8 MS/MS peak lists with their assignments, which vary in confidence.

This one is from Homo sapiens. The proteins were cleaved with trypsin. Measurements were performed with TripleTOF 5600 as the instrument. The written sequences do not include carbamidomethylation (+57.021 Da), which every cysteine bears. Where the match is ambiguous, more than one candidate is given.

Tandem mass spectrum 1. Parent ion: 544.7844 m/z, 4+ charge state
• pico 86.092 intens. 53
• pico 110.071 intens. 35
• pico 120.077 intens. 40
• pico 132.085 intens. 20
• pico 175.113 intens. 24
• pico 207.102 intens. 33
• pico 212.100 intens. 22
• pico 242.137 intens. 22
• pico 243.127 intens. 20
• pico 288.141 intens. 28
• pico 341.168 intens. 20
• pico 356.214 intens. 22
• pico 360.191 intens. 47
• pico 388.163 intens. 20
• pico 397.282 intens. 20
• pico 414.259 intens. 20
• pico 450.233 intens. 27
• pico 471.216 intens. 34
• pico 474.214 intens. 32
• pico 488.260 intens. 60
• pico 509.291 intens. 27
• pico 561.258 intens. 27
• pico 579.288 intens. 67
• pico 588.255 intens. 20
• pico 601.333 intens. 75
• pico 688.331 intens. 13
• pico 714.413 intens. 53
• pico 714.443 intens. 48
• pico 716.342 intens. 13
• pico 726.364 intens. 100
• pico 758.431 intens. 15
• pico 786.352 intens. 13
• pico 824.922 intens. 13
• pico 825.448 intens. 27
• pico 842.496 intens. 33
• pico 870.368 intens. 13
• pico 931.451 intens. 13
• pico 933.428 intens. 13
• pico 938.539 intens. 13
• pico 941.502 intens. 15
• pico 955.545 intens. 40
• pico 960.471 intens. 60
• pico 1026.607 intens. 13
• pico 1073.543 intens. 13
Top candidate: TWWNQFSVTALQLLQANR - 90%
Peak labels: y4+ = 488.260; y5+ +L = 601.333; y6+ +L = 714.413; y7+ +Q = 842.496; y9+ +AL = 1026.607; b3+ +TWW = 474.214; b4+ +N = 588.255; y7-NH3+ = 825.448; y8-NH3+ = 938.539

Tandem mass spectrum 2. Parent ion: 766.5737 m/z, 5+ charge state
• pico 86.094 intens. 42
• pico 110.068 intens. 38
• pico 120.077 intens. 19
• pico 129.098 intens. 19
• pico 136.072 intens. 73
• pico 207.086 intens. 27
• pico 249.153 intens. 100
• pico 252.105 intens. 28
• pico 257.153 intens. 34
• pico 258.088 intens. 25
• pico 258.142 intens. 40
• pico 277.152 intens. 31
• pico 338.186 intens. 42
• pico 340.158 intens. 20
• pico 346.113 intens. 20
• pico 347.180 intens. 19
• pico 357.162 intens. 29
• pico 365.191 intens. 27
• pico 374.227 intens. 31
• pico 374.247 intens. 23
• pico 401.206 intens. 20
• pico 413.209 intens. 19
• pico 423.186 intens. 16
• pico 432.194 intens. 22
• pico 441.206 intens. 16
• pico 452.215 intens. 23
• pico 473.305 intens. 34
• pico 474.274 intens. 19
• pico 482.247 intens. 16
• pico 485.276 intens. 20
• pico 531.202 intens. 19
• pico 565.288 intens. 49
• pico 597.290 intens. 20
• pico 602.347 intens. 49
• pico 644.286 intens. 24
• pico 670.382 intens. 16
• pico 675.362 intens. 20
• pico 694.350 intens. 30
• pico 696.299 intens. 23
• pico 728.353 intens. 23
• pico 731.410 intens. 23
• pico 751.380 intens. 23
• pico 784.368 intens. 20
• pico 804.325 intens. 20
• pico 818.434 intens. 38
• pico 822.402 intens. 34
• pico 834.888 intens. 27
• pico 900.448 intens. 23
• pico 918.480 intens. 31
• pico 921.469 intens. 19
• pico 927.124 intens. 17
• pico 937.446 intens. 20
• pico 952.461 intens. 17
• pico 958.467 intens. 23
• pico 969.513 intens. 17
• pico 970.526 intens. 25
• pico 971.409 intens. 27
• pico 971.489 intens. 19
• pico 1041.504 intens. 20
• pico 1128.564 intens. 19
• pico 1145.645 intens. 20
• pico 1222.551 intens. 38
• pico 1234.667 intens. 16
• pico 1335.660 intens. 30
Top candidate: YISIHNLEASLGVHTYELAMNHLGDMTSEEVVQK - 60% or anything else - 40%
Peak labels: y4+ = 473.305; y5+ +E = 602.347; y7+ +SE = 818.434; y11+ = 1222.551; y12+ +L = 1335.660; b2+ +YI = 277.152; b10+ = 1128.564; b25+++ = 927.124; y2-NH3+ = 258.142; y7-NH3++ = 401.206; y13-NH3++ = 728.353; int(IHN) = 365.191; imm. L/I = 86.094; imm. H = 110.068

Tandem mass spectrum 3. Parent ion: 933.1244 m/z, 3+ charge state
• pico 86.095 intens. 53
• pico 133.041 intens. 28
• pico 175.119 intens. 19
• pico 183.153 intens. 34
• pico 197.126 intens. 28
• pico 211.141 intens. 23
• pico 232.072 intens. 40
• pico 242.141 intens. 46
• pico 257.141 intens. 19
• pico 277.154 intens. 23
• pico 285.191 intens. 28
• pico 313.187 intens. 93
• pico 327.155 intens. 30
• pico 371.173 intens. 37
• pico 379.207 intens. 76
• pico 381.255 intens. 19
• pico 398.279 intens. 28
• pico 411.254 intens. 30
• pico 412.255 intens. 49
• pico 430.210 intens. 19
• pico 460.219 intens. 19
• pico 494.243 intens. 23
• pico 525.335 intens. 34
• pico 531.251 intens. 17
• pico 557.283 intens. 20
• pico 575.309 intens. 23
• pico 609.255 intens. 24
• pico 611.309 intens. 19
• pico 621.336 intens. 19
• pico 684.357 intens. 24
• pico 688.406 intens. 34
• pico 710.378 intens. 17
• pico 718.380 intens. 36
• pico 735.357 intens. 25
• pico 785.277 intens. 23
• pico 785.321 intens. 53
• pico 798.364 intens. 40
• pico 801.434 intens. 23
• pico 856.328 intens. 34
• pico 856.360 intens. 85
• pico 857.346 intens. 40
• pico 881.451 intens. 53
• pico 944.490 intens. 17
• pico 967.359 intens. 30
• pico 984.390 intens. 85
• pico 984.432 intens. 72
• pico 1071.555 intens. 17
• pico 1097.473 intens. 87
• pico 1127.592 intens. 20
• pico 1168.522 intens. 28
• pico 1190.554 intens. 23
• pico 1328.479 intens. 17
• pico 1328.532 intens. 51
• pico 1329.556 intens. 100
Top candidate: ALGAIVYITEIDPICALQACMDGFR - 98%
Peak labels: y1+ +R = 175.119; y3+ +GF = 379.207; y4+ +D = 494.243; y6+ +CM = 785.321; y7+ +A = 856.360; y8+ +Q = 984.390; y9+ +L = 1097.473; y10+ +A = 1168.522; y11+ +C = 1328.532; b4+ = 313.187; b6+ +IV = 525.335; b7+ +Y = 688.406; y8-NH3+ = 967.359; a4+ = 285.191; int(PIC) = 371.173; imm. L/I = 86.095

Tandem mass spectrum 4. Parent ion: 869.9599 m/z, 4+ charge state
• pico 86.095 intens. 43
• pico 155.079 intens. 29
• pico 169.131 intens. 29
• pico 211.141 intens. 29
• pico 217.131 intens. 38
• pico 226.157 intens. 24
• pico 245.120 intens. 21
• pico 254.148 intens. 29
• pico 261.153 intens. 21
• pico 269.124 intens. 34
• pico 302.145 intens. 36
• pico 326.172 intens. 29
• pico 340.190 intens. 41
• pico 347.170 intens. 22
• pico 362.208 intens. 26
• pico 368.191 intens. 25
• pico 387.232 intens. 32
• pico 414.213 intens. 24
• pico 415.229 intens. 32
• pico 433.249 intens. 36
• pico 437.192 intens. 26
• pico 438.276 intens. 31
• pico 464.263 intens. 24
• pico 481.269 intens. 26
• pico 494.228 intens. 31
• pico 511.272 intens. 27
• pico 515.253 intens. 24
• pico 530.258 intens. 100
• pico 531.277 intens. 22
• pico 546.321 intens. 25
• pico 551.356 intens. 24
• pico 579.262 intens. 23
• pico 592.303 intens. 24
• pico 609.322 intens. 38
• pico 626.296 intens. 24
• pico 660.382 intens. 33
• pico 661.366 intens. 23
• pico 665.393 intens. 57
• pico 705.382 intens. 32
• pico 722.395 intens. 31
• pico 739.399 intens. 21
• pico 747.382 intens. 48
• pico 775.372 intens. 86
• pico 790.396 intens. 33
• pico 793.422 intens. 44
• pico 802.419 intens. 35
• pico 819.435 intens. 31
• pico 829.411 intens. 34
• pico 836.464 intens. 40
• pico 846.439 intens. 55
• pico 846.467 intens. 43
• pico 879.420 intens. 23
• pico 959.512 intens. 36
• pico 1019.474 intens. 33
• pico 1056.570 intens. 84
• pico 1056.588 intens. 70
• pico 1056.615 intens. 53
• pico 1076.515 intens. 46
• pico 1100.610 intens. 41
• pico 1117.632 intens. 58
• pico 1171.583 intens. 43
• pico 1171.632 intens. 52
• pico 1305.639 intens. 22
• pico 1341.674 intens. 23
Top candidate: GNPVLQLNPALPGVFGGPYPFGIDPIWNIATNK - 90%
Peak labels: y2+ +NK = 261.153; y3+ +T = 362.208; y4+ +A = 433.249; y5+ +I = 546.321; y7+ +WN = 846.439; y8+ +I = 959.512; y9+ +P = 1056.588; y10+ +D = 1171.632; y14++ = 793.422; b3+ +GNP = 269.124; b4+ +V = 368.191; b5+ +L = 481.269; b8+ +QLN = 836.464; b11+ +PAL = 1117.632; y4-H2O+ = 415.229; y7-NH3+ = 829.411; y22-H2O++ = 1171.583; b6-NH3+ = 592.303; b7-NH3+ = 705.382; b8-NH3+ = 819.435; b11-NH3+ = 1100.610; int(PGV) = 254.148; int(IDP) = 326.172; int(IWN) = 414.213; int(PFGID) = 530.258; int(PVLQL) = 551.356; int(PVLQLN) = 665.393; imm. L/I = 86.095

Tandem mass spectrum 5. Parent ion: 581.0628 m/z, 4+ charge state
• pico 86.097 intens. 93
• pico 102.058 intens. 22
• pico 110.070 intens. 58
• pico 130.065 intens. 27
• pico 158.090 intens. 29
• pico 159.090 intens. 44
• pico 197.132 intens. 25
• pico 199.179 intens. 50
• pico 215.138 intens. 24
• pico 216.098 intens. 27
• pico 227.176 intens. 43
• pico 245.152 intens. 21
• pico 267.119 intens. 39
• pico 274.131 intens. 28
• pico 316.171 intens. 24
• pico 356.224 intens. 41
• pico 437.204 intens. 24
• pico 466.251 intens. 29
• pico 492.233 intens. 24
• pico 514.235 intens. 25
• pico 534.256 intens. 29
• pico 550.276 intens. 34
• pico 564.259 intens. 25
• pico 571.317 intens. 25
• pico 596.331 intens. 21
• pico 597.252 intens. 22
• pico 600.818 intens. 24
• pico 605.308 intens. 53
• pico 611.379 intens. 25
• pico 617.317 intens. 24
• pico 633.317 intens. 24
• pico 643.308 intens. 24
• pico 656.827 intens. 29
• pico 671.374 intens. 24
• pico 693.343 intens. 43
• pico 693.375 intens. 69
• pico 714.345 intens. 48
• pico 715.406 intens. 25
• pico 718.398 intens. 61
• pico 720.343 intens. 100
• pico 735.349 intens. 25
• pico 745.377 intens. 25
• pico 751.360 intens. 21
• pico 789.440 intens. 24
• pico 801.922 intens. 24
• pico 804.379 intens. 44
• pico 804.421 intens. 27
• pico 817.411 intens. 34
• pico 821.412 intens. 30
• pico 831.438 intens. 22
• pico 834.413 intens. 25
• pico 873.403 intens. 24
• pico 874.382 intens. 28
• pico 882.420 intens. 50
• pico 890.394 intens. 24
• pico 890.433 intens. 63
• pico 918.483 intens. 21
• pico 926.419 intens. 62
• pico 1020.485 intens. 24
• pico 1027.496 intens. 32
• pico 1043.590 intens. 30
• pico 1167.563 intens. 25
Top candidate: LLEFNQGKLPFAAAQIGNSFR - 90%
Peak labels: y6+ = 693.375; y7+ +Q = 821.412; b2+ +LL = 227.176; b3+ +E = 356.224; b6+ +FNQ = 745.377; b9+ +GKL = 1043.590; b13++ = 715.406; y1-NH3+ = 158.090; b12-NH3++ = 671.374; a2+ = 199.179; imm. L/I = 86.097

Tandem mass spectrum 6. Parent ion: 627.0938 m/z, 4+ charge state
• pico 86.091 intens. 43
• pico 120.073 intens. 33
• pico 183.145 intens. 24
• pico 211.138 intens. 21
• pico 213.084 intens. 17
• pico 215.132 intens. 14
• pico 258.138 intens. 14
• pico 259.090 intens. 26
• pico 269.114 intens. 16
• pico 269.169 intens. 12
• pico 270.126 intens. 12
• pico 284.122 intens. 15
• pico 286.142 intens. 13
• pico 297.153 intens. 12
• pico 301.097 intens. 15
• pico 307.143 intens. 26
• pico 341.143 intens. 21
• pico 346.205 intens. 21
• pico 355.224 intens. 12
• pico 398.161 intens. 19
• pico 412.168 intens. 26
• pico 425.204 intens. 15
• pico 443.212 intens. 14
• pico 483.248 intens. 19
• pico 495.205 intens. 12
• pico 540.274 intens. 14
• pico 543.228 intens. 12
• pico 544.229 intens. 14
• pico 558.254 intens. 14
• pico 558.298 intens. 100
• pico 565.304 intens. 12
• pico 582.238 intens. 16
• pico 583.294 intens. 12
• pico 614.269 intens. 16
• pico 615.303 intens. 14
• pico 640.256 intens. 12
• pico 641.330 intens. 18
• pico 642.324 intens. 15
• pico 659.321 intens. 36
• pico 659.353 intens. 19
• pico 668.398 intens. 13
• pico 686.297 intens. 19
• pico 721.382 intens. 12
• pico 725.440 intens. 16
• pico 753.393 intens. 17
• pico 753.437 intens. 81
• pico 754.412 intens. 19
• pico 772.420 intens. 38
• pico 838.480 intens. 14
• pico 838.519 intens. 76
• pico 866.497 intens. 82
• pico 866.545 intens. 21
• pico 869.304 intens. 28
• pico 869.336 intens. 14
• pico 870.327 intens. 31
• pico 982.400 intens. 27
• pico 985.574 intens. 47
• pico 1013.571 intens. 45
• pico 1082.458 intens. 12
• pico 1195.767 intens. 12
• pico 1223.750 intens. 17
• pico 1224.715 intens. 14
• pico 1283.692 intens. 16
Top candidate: ERPISLGIFPLPAGDGLLTPDAQK - 90%
Peak labels: y3+ +AQK = 346.205; y5+ +PD = 558.298; y7+ +LT = 772.420; b7+ = 753.437; b8+ +I = 866.497; b9+ +F = 1013.571; y5-H2O+ = 540.274; y6-H2O+ = 641.330; y7-H2O+ = 754.412; b5-H2O+ = 565.304; a9+ = 985.574; int(PDA) = 284.122; int(PAGD) = 341.143

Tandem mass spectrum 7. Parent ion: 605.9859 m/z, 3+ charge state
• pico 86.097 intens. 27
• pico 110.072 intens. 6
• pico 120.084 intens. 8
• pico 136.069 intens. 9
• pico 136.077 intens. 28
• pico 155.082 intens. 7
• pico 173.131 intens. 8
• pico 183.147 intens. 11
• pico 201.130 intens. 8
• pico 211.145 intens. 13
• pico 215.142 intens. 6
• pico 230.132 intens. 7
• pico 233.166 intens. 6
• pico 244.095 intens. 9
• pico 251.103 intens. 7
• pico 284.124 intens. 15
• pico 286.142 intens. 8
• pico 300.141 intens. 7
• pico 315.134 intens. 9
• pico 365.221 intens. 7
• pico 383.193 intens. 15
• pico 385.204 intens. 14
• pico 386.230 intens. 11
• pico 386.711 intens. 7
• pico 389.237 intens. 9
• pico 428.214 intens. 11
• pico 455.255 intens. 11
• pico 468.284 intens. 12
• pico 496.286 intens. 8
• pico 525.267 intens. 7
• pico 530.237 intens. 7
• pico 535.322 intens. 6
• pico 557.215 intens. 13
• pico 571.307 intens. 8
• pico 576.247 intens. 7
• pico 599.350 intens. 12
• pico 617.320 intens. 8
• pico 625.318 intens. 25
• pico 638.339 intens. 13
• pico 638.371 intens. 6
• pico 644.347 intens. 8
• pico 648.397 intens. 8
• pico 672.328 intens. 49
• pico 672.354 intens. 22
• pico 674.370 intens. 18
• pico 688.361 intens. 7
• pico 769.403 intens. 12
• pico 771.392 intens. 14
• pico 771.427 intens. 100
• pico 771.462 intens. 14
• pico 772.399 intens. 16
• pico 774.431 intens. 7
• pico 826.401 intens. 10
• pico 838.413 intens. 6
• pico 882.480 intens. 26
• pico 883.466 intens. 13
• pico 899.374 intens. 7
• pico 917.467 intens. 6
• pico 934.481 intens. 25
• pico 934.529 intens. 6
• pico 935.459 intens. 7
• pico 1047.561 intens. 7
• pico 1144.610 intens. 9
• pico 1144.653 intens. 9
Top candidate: LAQDPFPLYPGEVLEK - 99%
Peak labels: y3+ +LEK = 389.237; y6+ +GEV = 674.370; y7+ +P = 771.427; y8+ +Y = 934.481; y9+ +L = 1047.561; y10+ +P = 1144.610; b4+ = 428.214; b5+ +P = 525.267; b6+ +F = 672.328; b7+ +P = 769.403; b8+ +L = 882.480; y5-H2O+ = 599.350; y8-NH3+ = 917.467; int(PG) = 155.082; int(PL-CO) = 183.147; int(PL) = 211.145; int(PGE) = 284.124; int(PGEV) = 383.193; int(PGEVLE) = 625.318; imm. L/I = 86.097; imm. Y = 136.077

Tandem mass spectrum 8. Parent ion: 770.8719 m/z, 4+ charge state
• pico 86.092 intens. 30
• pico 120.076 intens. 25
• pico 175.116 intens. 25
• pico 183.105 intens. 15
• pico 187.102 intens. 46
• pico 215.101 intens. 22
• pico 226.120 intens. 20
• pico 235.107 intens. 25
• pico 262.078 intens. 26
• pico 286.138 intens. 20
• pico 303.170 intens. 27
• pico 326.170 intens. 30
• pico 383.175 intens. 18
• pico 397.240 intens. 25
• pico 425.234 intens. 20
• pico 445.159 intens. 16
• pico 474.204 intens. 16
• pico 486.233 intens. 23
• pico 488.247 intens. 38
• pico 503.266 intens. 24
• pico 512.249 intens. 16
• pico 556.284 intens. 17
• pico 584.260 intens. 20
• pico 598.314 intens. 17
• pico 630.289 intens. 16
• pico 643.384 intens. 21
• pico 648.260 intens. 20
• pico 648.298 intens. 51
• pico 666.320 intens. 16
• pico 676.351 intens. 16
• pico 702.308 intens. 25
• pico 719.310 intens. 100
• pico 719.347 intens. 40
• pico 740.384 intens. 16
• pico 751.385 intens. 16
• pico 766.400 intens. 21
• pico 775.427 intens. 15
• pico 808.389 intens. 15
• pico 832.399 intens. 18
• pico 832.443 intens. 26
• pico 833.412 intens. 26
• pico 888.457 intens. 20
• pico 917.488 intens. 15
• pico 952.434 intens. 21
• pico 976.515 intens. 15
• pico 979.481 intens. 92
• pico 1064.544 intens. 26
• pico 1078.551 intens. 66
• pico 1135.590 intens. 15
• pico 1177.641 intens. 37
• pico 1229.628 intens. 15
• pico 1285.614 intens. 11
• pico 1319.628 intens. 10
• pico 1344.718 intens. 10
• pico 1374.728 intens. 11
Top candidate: DVAQALSFEDQICTPDLVVFLACANQR - 90%
Peak labels: y1+ +R = 175.116; y2+ +Q = 303.170; y4+ +AN = 488.247; y5+ +C = 648.298; y6+ +A = 719.310; y7+ +L = 832.399; y8+ +F = 979.481; y9+ +V = 1078.551; b2+ +DV = 215.101; b3+ +A = 286.138; b6+ +QAL = 598.314; y6-NH3+ = 702.308; int(PDL) = 326.170; int(PDLV) = 425.234